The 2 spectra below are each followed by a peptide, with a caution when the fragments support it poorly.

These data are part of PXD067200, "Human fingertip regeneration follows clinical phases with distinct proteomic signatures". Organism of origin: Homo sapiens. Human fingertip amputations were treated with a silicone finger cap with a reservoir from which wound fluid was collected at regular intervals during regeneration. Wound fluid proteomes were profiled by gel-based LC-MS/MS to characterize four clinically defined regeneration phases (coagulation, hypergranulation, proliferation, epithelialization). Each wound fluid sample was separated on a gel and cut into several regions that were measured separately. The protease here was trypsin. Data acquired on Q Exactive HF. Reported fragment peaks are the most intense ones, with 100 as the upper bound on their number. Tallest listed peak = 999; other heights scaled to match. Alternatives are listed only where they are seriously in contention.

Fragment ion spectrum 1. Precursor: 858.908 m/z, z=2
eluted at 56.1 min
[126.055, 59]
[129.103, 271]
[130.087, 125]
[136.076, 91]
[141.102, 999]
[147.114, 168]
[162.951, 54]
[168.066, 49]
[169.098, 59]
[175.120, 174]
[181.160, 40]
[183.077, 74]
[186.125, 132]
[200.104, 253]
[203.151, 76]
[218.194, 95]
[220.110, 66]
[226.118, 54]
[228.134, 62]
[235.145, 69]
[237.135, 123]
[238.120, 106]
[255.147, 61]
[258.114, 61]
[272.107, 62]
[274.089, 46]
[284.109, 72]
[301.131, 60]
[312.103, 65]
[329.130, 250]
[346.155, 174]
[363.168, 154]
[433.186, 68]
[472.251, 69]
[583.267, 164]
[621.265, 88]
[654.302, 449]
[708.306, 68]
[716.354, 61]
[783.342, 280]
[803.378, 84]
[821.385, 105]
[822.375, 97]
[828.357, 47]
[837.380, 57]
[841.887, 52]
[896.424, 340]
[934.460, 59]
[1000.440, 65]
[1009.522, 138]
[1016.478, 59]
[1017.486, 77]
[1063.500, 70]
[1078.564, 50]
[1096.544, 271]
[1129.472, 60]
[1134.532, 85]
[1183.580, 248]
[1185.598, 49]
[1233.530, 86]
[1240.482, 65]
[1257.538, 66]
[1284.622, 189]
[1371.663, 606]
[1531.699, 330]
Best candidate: [Carbamidomethyl]-KC[Carbamidomethyl]STSSLLEAC[Carbamidomethyl]TFR [70%] or K[Carbamidomethyl]C[Carbamidomethyl]STSSLLEAC[Carbamidomethyl]TFR [20%]
The fragments leave the site open.
Peaks accounted for, taking the likeliest candidate: 175.120 -> y(1) | 186.125 -> b(1) | 329.130 -> b(2)-NH3 | 346.155 -> b(2) | 433.186 -> b(3) | 583.267 -> y(4) | 621.265 -> b(5) | 654.302 -> y(5) | 708.306 -> b(6) | 783.342 -> y(6) | 803.378 -> b(7)-H2O | 821.385 -> b(7) | 896.424 -> y(7) | 934.460 -> b(8) | 1009.522 -> y(8) | 1063.500 -> b(9) | 1096.544 -> y(9) | 1134.532 -> b(10) | 1183.580 -> y(10) | 1284.622 -> y(11) | 1371.663 -> y(12) | 1531.699 -> y(13)

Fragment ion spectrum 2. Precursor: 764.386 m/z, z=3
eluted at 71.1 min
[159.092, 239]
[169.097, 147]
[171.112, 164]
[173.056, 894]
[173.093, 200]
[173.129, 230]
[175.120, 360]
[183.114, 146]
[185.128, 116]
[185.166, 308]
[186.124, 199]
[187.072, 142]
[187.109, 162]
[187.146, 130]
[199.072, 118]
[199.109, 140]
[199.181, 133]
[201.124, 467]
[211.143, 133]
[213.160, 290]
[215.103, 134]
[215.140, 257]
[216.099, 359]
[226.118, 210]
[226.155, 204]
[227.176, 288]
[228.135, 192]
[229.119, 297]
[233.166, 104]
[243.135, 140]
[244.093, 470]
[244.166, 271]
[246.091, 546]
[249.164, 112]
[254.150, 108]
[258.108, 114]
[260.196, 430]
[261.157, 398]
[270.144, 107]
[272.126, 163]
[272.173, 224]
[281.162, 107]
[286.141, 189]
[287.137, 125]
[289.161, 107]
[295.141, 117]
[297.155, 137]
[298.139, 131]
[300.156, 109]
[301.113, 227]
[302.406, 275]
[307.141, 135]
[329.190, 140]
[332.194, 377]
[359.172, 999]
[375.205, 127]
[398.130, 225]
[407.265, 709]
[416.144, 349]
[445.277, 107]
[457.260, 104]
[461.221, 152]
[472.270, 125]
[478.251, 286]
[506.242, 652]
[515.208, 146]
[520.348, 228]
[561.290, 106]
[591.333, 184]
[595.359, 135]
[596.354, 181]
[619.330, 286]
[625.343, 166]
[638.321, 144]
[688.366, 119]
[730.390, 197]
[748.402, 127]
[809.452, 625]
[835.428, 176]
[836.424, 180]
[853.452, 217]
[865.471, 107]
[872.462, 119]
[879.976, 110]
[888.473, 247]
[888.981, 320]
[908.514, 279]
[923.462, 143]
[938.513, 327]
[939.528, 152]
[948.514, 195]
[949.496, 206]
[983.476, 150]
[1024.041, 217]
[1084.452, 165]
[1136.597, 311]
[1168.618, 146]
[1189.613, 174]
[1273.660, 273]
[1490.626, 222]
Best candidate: DGAGDVAFVK[Carboxymethyl]HSTIFENLANK [75%]
Peaks accounted for: 173.056 -> b(2) | 216.099 -> a(3) | 244.093 -> b(3) | 261.157 -> y(2) | 272.126 -> internal GDV | 286.141 -> internal DVA | 301.113 -> b(4) | 332.194 -> y(3) | 398.130 -> b(5)-H2O | 416.144 -> b(5) | 445.277 -> y(4) | 515.208 -> b(6) | 688.366 -> y(6) | 730.390 -> y(12)^2 | 835.428 -> y(7) | 836.424 -> y(7) 13C | 853.452 -> y(14)^2 | 879.976 -> y(15)-H2O^2 | 888.981 -> y(15)^2 | 938.513 -> y(16)^2 | 948.514 -> y(8) | 1136.597 -> y(10) | 1273.660 -> y(11)